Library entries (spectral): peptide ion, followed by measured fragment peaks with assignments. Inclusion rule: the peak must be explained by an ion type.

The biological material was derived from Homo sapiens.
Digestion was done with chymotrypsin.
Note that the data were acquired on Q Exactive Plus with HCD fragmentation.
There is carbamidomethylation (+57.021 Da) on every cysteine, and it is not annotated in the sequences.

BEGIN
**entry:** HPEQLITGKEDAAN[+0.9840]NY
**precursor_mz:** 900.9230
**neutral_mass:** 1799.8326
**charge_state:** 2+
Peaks
* [110.071]=322 imm H
* [136.075]=81 imm Y
* [187.071]=56 internal DA
* [227.102]=53 internal PE
* [230.077]=64 internal N[+0.9840]N
* [235.118]=1000 b2
* [258.108]=52 internal EQ
* [279.097]=48 y2-NH3
* [296.123]=89 y2
* [346.150]=370 b3-H2O
* [355.161]=120 internal PEQ
* [364.161]=54 b3
* [468.244]=105 internal PEQL
* [492.219]=49 b4
* [581.329]=65 internal PEQLI
* [587.294]=56 b5-H2O
* [605.303]=107 b5
* [615.808]=41 b11-H2O(2+)
* [624.814]=49 b11(2+)
* [651.330]=41 b12-H2O(2+)
* [686.846]=57 b13-H2O(2+)
* [695.848]=43 b13(2+)
* [700.377]=128 b6-H2O
* [718.386]=195 b6
* [744.358]=189 b14-H2O(2+)
* [744.859]=194 b14-H2O(2+) isotope
* [753.363]=141 b14(2+)
* [801.416]=99 b7-H2O
* [801.877]=122 b15-NH3(2+)
* [810.385]=91 b15(2+)
* [810.884]=109 b15(2+) isotope
* [819.436]=85 b7
* [832.390]=37 y15(2+)
* [832.893]=54 y15(2+) isotope
* [858.444]=41 b8-H2O
* [876.464]=76 b8
* [891.917]=473 p-H2O(2+)
* [892.417]=637 p-NH3(2+)
* [982.410]=72 y9
* [986.545]=43 b9-H2O
* [1066.436]=40 y10-NH3
* [1083.457]=118 y10
* [1196.542]=52 y11
* [1230.607]=38 b11-H2O
* [1566.732]=81 y14
* [1567.726]=94 y14 isotope
* [1663.780]=38 y15
* [1664.775]=45 y15 isotope
END
Certainty: 98%

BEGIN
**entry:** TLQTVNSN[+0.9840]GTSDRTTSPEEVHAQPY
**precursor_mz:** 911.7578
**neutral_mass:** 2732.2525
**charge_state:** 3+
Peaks
* [101.071]=417 imm Q
* [110.072]=135 imm H
* [182.081]=114 y1
* [187.144]=1000 a2
* [201.123]=77 internal TV
* [212.103]=150 internal QT-H2O
* [215.139]=331 b2
* [230.114]=129 internal QT
* [279.134]=548 y2
* [337.163]=77 internal HAQ
* [343.198]=217 b3
* [389.184]=110 y3-H2O
* [426.237]=161 b4-H2O
* [444.246]=131 b4
* [525.303]=123 b5-H2O
* [615.292]=95 y5
* [738.858]=224 b14(2+)
* [900.397]=124 y16-H2O(2+)
* [937.924]=166 y17(2+)
* [995.433]=98 y18(2+)
* [1038.955]=160 y19(2+)
* [1069.486]=101 y9
* [1087.472]=83 b11-NH3
* [1095.974]=336 y20(2+)
* [1145.520]=228 y21(2+)
* [1196.039]=350 y22(2+)
* [1251.560]=150 y23-NH3(2+)
* [1260.056]=97 y23(2+)
END
Certainty: 98%

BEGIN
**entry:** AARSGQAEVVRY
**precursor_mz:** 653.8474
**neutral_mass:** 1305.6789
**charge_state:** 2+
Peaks
* [101.072]=509 imm Q
* [102.055]=316 imm E
* [115.087]=599 a2
* [136.076]=667 imm Y
* [143.082]=288 b2
* [182.081]=559 y1
* [299.184]=318 b3
* [321.155]=438 y2-NH3
* [536.316]=503 y4
* [563.312]=899 b11(2+)
* [571.301]=427 b6
* [574.294]=261 y10-NH3(2+)
* [644.838]=1000 p-H2O(2+)
* [736.410]=356 y6
* [771.373]=988 b8
* [870.443]=638 b9
* [969.508]=338 b10
* [1008.509]=831 y9
END
Certainty: 99%

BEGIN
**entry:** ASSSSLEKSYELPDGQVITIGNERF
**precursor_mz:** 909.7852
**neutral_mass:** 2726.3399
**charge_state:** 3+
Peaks
* [102.055]=64 imm E
* [136.076]=111 imm Y
* [185.092]=54 internal PD-CO
* [186.087]=63 internal GQ
* [187.144]=57 internal IT-CO
* [213.086]=167 internal PD
* [215.139]=60 internal IT
* [270.108]=102 internal PDG
* [285.155]=48 internal GQV
* [301.111]=54 internal DGQ
* [398.166]=602 internal PDGQ
* [451.228]=60 y3
* [493.227]=52 internal SYEL
* [497.234]=297 internal PDGQV
* [565.270]=106 y4
* [610.317]=147 internal PDGQVI
* [622.293]=877 y5
* [644.283]=58 b7-H2O
* [662.291]=59 b7
* [723.378]=190 y13(2+)
* [723.876]=217 y13(2+) isotope
* [735.378]=380 y6
* [779.910]=53 y14(2+)
* [780.417]=61 y14(2+) isotope
* [836.424]=1000 y7
* [877.421]=78 b9
* [880.905]=49 b17-H2O(2+)
* [889.924]=50 b17(2+)
* [949.508]=981 y8
* [1022.470]=57 b10-H2O
* [1040.470]=49 b10
* [1048.577]=364 y9
* [1169.531]=298 b11
* [1176.624]=57 y10
* [1233.648]=110 y11
* [1264.585]=97 b12-H2O
* [1282.613]=570 b12
* [1348.661]=89 y12
* [1445.731]=241 y13
* [1494.675]=62 b14
END
Certainty: 99%